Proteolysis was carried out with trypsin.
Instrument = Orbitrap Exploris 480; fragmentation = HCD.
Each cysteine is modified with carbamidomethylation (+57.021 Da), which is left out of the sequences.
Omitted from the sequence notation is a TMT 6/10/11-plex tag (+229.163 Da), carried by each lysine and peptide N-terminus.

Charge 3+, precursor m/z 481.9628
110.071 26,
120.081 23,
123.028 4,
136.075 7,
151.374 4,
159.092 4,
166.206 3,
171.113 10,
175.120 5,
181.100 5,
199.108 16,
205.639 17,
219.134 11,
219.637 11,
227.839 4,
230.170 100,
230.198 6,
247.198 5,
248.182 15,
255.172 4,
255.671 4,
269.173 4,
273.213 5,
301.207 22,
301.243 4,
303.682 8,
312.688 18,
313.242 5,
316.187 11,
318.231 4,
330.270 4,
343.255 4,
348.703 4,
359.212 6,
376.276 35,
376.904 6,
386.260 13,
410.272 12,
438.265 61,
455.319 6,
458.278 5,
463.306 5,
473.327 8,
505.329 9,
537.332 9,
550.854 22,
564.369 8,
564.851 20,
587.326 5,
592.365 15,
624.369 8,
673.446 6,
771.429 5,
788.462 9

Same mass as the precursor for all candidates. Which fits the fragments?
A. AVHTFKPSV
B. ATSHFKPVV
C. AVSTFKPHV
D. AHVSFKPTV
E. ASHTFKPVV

It's D: AHVSFKPTV.

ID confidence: 99%
Peak identities: {"230.170": "intact tag", "438.265": "b2", "110.071": "imm H", "120.081": "imm F", "301.207": "b1", "564.851": "b6(2+)", "312.688": "b4(2+)", "199.108": "internal PT", "592.365": "internal SFK", "410.272": "a2", "219.637": "b2(2+)", "316.187": "y3", "219.134": "y2", "171.113": "internal PT-CO", "537.332": "b3", "303.682": "b4-H2O(2+)", "624.369": "b4", "673.446": "y4", "455.319": "internal KP", "273.213": "a1", "771.429": "b5", "269.173": "b3(2+)"}